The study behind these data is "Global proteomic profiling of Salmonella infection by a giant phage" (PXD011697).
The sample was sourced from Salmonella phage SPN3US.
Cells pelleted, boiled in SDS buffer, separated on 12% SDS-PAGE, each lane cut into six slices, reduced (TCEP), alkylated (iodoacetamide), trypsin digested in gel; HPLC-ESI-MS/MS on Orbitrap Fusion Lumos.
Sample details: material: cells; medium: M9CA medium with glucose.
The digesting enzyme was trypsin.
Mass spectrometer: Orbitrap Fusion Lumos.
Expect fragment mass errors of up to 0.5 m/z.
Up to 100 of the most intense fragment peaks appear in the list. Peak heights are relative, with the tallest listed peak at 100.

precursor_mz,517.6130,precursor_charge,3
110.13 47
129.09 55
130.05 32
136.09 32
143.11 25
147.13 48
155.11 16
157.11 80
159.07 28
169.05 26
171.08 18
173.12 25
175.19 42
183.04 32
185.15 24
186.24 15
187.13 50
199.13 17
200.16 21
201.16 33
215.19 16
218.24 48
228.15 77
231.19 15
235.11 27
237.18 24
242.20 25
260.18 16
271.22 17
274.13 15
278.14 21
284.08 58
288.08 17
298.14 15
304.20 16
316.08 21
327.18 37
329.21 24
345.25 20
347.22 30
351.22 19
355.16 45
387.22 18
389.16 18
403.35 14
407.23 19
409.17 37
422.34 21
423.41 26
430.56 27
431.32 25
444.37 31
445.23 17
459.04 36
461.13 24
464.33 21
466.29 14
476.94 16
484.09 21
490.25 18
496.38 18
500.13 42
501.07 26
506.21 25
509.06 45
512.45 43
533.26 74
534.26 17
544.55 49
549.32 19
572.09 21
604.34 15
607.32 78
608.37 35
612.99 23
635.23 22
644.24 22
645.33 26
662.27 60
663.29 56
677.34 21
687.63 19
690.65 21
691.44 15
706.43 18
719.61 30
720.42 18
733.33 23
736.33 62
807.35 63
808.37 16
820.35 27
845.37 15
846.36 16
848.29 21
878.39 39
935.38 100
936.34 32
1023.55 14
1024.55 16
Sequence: INVHPM[+15.9949]HVYVAVR
Probability: 99%
Runners-up: none
Modified residues: oxidation on M6
Formula: C70H111N21O17S
Precursor mass error: -1.0 ppm
Backbone bonds with an ion: 11 of 12
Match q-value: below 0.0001
Order not shown by the fragments: P5-M6
Identified fragments: 157.11 -> y1-H2O | 607.32 -> y5 | 228.15 -> b2 | 662.27 -> y11++ | 544.55 -> y9++ | 110.13 -> Imm-H | 355.16 -> b6++ | 175.19 -> y1 | 409.17 -> y10+++ | 327.18 -> b3 | 608.37 -> y5 isotope | 136.09 -> Imm-Y | 444.37 -> y4 | 719.61 -> y12++ | 423.41 -> b7++ | 612.99 -> y10++ | 464.33 -> b4 | 200.16 -> a2 | 422.34 -> y7++ | 345.25 -> y3 | 706.43 -> y6 | 274.13 -> y2 | 845.37 -> b7